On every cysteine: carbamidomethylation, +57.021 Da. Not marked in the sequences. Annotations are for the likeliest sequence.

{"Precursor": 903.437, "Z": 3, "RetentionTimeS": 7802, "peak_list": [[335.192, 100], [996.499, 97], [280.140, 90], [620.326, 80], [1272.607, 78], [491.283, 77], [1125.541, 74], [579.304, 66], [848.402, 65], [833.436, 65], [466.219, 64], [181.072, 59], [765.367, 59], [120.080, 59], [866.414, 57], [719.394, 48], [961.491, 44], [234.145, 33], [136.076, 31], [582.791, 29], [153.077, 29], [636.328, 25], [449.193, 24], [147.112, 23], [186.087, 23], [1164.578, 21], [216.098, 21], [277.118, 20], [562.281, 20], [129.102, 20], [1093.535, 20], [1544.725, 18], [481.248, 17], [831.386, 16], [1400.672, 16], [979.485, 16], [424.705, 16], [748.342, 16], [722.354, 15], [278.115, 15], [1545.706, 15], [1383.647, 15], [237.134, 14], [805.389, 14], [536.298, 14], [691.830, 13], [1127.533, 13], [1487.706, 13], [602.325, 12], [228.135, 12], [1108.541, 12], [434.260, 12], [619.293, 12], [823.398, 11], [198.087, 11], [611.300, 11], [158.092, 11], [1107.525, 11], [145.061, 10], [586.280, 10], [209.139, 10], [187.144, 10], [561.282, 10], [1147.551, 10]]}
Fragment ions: y1 +K = 147.112, y2 +S = 234.145, y3 +T = 335.192, y4 +V = 434.260, y5 +G = 491.283, y6 +E = 620.326, y7 +V = 719.394, y8 +N = 833.436, y9 +Y = 996.499, y10 +E = 1125.541, y11 +F = 1272.607, y12 +Q = 1400.672, y13 +S = 1487.706, y14 +G = 1544.725, b1 +(carb)-H = 181.072, b2 +V = 280.140, b3 +W = 466.219, b4 +L = 579.304, b5 +G = 636.328, b6 +E = 765.367, b7 +T = 866.414, b9 +IN = 1093.535, b10 +A = 1164.578, b10 2+ = 582.791, b11 2+ +G = 611.300, y1-H2O = 129.102, y10-H2O = 1107.525, y12-NH3 = 1383.647, y12-H2O 2+ = 691.830, b7-H2O = 848.402, b7-H2O 2+ = 424.705, b8-H2O = 961.491, b8-H2O 2+ = 481.248, b10-NH3 = 1147.551, a1 = 153.077, int. GS = 145.061, int. NA-CO = 158.092, int. NA = 186.087, int. SQ-H2O = 198.087, int. SQ = 216.098, int. IN = 228.135, int. FE = 277.118, int. YN = 278.115, F immonium = 120.080, Y immonium = 136.076
Best hit: (carb)-HVWLGETINAGSQFEYNVEGVTSK
Chance of being right: 85%
Alternative assignments: something else (confidence 15%)
Formula: C120H178N32O40
Calculated mass: 2707.2878 Da
Explained intensity: 86%
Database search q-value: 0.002
Source protein: Collagen alpha-2(I) chain (COL1A2, P08123)
Residues: 1225-1248
Organism: Homo sapiens
Measured neutral mass: 2707.289 Da
Order taken from the database: I8-N9

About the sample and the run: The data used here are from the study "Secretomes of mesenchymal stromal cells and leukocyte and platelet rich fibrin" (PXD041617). Source species: Homo sapiens. Sample conditions: material: L-PRF conditioned medium; extract: conditioned medium, 3 kDa ultrafiltration. Peptides were generated by digestion with trypsin. Spectra were acquired by HCD fragmentation; the instrument was LTQ Orbitrap Elite.